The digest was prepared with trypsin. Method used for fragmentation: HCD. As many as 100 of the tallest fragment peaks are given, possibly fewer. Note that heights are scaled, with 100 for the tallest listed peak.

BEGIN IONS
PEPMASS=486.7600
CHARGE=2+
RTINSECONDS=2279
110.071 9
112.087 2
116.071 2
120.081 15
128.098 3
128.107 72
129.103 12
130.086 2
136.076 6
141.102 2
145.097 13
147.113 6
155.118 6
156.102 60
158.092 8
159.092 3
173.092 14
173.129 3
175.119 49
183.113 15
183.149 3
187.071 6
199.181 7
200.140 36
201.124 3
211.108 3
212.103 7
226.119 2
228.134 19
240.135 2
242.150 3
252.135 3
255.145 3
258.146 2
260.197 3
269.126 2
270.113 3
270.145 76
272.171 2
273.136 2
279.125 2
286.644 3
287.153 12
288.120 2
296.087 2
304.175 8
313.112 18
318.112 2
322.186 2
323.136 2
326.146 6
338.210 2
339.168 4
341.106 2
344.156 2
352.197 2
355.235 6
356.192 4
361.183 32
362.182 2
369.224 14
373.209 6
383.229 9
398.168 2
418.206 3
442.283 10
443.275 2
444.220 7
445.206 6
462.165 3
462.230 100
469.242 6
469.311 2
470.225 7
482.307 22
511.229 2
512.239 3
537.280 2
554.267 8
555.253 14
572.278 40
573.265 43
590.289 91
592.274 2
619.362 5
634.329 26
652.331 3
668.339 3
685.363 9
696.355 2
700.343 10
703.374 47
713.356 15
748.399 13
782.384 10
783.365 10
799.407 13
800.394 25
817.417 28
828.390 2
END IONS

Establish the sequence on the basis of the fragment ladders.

Precursor (2+) at m/z 486.7600: neutral mass 971.505 Da.

y series from the C-terminal end, starting value H2O + H+ (19.018):
y1 175.119: +156.101 = R
y? 361.183: +186.064 = possibly W, or A + D, or E + G
y? 462.230: +101.047 = T
y? 590.289: +128.059 = Q
y? 703.374: +113.085 = L/I
y? 817.417: +114.043 = N
From the last y ion up to MH+: 155.10 = L/I with the terminal +42.01

b ladder from the N-terminus, baseline proton = 1.007:
b1 156.102: +155.095 = L/I with the terminal +42.01
b2 270.145: +114.043 = N
b3 383.229: +113.084 = L/I

These steps get as far as [+42.0106]-LNLQT[186.064]R, leaving the gaps open. L is written for L/I.

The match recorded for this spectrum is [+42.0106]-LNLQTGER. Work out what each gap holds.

186.064 Da is GE, whose residues add up to 186.064.
The whole peptide comes to 971.504 Da, against 971.505 measured.

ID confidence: 99%
Labelled peaks:
| m/z | ion |
|---|---|
| 462.230 | y4 |
| 590.289 | y5 |
| 270.145 | b2 |
| 128.107 | a1 |
| 156.102 | b1 |
| 175.119 | y1 |
| 703.374 | y6 |
| 573.265 | y5-17 |
| 572.278 | y5-18 |
| 200.140 | int. NL-28 |
| 361.183 | y3 |
| 817.417 | y7 |
| 800.394 | y7-17 |
| 228.134 | int. NL |
| 799.407 | y7-18 |
| 685.363 | y6-18 |
| 383.229 | b3 |
| 158.092 | y1-17 |
| 444.220 | y4-18 |
| 445.206 | y4-17 |
| 355.235 | a3 |
| 187.071 | int. GE |
| 356.192 | int. NLQ |
| 652.331 | b6-17 |
| 252.135 | b2-18 |
| 242.150 | a2 |
| 286.644 | y5-18(2+) |
| 344.156 | y3-17 |
| 288.120 | int. TGE |
| 112.087 | immonium R-17 |